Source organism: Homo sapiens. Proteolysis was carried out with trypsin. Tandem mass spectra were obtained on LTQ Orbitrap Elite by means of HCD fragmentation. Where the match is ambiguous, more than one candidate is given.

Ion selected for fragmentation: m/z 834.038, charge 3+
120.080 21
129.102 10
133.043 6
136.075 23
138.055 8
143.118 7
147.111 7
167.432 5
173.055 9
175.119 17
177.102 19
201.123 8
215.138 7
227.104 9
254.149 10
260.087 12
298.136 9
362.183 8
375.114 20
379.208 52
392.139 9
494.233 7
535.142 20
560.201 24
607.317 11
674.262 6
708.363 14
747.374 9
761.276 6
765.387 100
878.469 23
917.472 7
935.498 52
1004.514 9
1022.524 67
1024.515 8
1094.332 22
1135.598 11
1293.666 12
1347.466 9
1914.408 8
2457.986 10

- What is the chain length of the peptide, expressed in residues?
  Residue count: 24.

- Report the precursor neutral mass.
  A neutral mass of 2499.092 Da follows from (m/z − 1.00728) × 3.

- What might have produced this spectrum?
  1. DGSDC[+57.0215]PEAM[+15.9949]DLGTLSGIGTLDGFR (fairly confident)
2. DGSDC[+57.0215]P[+15.9949]EAMDLGTLSGIGTLDGFR (doubtful)

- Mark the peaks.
  175.119 -> y1, 379.208 -> y3, 494.233 -> y4, 607.317 -> y5, 708.363 -> y6, 765.387 -> y7, 878.469 -> y8, 935.498 -> y9, 1022.524 -> y10, 1135.598 -> y11, 1293.666 -> y13, 173.055 -> b2, 260.087 -> b3, 375.114 -> b4, 535.142 -> b5, 1094.332 -> b10, 362.183 -> y3-NH3, 747.374 -> y7-H2O, 917.472 -> y9-H2O, 1004.514 -> y10-H2O, 1347.466 -> b13-H2O, 201.123 -> int LS, 215.138 -> int TL, 227.104 -> int PE, 298.136 -> int PEA, 560.201 -> int PEAM[+15.9949]D, 120.080 -> imm. F, 133.043 -> imm. C(cam)